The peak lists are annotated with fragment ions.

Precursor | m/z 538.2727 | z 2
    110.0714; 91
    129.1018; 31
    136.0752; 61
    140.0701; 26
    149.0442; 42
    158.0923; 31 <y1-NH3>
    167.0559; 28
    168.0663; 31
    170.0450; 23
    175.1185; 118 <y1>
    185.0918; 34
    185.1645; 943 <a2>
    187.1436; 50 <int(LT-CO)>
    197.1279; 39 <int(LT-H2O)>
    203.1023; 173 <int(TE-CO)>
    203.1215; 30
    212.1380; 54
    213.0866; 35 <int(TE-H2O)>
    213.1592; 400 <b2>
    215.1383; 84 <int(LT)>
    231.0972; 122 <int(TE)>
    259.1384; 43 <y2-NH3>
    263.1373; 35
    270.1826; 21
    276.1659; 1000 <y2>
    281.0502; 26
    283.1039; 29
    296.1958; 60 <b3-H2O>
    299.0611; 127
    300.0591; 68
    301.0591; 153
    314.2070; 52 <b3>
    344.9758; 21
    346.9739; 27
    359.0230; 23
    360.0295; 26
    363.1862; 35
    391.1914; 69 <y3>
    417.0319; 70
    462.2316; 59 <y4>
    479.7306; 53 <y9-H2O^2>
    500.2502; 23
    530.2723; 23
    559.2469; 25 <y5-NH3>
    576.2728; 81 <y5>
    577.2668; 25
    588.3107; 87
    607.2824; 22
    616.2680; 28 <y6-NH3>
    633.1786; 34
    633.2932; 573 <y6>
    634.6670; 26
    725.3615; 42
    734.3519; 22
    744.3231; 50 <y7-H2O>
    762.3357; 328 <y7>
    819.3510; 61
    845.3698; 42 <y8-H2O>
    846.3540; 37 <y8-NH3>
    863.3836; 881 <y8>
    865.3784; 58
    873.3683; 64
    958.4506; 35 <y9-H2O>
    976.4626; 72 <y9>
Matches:
  VLTEGNADTR (prob. 99%)
Calculated mass: 1074.5306 Da
Mass error: +0.3 ppm
Explained intensity: 77%
Bond coverage: 9 of 9
Observed mass: 1074.531 Da

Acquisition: Digestion: trypsin. Fragmentation: HCD; instrument: Q Exactive.